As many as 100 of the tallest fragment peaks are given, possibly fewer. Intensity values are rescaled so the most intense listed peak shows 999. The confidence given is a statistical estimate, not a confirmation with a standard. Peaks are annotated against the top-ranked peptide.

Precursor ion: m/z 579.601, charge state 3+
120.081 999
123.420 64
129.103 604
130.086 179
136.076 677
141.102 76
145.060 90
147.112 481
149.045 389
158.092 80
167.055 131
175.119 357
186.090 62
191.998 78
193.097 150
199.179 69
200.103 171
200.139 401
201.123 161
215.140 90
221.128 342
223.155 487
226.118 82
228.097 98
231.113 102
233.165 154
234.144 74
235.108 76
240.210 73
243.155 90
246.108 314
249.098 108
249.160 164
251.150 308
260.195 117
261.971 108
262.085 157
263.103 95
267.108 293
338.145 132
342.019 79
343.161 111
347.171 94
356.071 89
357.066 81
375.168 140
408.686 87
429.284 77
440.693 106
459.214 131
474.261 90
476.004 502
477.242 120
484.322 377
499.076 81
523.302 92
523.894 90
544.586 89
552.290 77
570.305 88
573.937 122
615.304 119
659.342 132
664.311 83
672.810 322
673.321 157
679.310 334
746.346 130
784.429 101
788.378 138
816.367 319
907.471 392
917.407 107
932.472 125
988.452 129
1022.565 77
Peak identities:
| m/z | ion |
|---|---|
| 147.112 | y1 +K |
| 260.195 | y2 +L |
| 477.242 | y4 +GC(+57.02) |
| 679.310 | y6 +SD |
| 816.367 | y7 +H |
| 408.686 | y7^2 |
| 917.407 | y8 +T |
| 459.214 | y8^2 |
| 988.452 | y9 +A |
| 615.304 | y11^2 +LQ |
| 672.810 | y12^2 +D |
| 746.346 | y13^2 +F |
| 145.060 | b2 +SG |
| 246.108 | b3 +T |
| 129.103 | y1-18 |
| 130.086 | y1-17 |
| 664.311 | y12-17^2 |
| 228.097 | b3-18 |
| 375.168 | b4-18 |
| 573.937 | prec-17^3 |
| 120.081 | immonium F |
Plausible peptides: {"SGTFDLQATHSDGC(+57.02)LK": "99%"}
Calculated monoisotopic mass: 1735.7835 Da | Bond coverage: 11 of 15 | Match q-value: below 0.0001 | Residues the ladder does not order: S1-G2, L6-Q7, S11-D12, G13-C14

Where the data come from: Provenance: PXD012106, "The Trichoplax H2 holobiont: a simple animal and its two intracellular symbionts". The sample originates from Trichoplax sp. H2. Sample details: material: whole animals. Proteins were cut into peptides with trypsin. Data were collected with HCD fragmentation on Q Exactive.